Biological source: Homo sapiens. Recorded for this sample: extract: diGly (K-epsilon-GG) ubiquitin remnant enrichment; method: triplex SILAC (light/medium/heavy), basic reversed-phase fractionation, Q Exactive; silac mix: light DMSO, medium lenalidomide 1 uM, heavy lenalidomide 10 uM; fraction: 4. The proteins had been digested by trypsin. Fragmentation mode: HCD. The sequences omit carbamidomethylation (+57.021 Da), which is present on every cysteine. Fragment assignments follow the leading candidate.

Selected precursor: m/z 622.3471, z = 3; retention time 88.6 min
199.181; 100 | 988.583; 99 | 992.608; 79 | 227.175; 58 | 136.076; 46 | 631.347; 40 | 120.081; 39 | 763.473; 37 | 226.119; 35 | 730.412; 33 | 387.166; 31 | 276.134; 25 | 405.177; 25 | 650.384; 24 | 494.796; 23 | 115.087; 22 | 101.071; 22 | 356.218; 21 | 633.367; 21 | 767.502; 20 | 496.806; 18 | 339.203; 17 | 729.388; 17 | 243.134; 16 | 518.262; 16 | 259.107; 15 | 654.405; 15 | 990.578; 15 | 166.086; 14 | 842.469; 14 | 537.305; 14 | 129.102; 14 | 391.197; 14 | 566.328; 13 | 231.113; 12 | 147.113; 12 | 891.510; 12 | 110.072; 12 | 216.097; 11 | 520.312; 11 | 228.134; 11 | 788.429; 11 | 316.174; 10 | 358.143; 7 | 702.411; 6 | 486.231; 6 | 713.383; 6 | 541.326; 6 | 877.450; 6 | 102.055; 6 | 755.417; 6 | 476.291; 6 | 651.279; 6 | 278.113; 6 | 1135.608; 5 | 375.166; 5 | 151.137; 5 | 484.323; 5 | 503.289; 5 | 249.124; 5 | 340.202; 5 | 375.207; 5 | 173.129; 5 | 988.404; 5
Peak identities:
147.113	y1 +K
537.305	y4 +NYL
650.384	y5 +L
763.473	y6 +L
988.583	y8 +PQ
494.796	y8(2+)
1135.608	y9 +M[Oxidation]
755.417	y12(2+) +FQV
227.175	b2 +IL
356.218	b3 +E
503.289	b4 +F
631.347	b5 +Q
730.412	b6 +V
877.450	b7 +M[Oxidation]
129.102	y1-18
633.367	y5-17
713.383	b6-17
199.181	a2
226.119	int PQ
228.134	int QV
243.134	int LE
276.134	int FQ
278.113	int NY
339.203	int PQL
387.166	int EFQ-18
391.197	int LNY
405.177	int EFQ
518.262	int LEFQ
566.328	int PQLLN
101.071	imm(Q)
102.055	imm(E)
120.081	imm(F)
136.076	imm(Y)
Matches:
#1 ILEFQVM[Oxidation]PQLLNYLK	near certain, 99%
Modified residues: oxidation on M7
Monoisotopic mass: 1864.0168 Da
Error: +1.4 ppm
Share of listed intensity explained: 69%
Organism: Homo sapiens
Residues the ladder does not order: P8-Q9, N12-L14